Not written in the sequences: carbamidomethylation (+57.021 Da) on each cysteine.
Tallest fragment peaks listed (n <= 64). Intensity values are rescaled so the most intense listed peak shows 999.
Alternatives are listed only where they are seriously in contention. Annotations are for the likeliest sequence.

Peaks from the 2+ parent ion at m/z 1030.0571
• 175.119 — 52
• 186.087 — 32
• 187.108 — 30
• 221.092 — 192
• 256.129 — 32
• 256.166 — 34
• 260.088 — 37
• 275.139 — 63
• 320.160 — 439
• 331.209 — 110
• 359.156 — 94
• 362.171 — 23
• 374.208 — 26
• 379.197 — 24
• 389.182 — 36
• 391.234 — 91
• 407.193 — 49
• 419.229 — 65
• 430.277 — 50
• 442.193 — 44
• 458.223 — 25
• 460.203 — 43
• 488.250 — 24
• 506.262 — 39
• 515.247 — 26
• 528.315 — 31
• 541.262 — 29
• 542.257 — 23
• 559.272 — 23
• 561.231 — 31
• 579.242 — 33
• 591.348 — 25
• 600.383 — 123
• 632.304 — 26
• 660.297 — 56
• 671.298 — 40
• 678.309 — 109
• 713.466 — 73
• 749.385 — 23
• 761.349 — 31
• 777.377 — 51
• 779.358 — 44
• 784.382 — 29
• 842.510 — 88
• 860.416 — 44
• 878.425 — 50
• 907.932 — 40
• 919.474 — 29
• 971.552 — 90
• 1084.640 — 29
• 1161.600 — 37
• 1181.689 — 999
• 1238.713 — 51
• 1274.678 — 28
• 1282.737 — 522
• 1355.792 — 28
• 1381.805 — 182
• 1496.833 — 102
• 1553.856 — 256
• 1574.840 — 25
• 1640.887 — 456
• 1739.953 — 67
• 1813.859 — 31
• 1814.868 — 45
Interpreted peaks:
175.119: y1 +R
331.209: y3 +GV
430.277: y4 +V
600.383: y6 +GL
713.466: y7 +I
842.510: y8 +E
971.552: y9 +E
1084.640: y10 +I
1181.689: y11 +P
591.348: y11^2
1282.737: y12 +T
1381.805: y13 +V
1496.833: y14 +D
1553.856: y15 +G
1640.887: y16 +S
1739.953: y17 +V
221.092: b2 +YG
320.160: b3 +V
419.229: b4 +V
506.262: b5 +S
678.309: b7 +GD
777.377: b8 +V
878.425: b9 +T
488.250: b5-18
660.297: b7-18
860.416: b9-18
391.234: a4
749.385: a8
187.108: int. VS
256.166: int. GVV
260.088: int. SGD
359.156: int. VSGD
Sequences that fit:
1) YGVVSGDVTPIEEIGLVGVR - secure, 99%
Mods: none
Theoretical neutral mass: 2058.0997 Da
Precursor mass error: -0.0 ppm
Matched intensity: 81%
Bond coverage: 16 of 19
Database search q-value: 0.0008
Observed mass: 2058.100 Da

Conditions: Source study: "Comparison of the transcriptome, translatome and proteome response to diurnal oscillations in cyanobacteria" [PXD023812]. The biological material was derived from Synechocystis sp. PCC 6803 substr. GT-I. The sample: strain: PCC 6803 substrain GT-I; material: cells; medium: BG-11; setting: turbidostat photobioreactor, artificial day-night light regime, 7% CO2. Enzyme used for proteolysis: trypsin. Acquired on Q Exactive HF with HCD.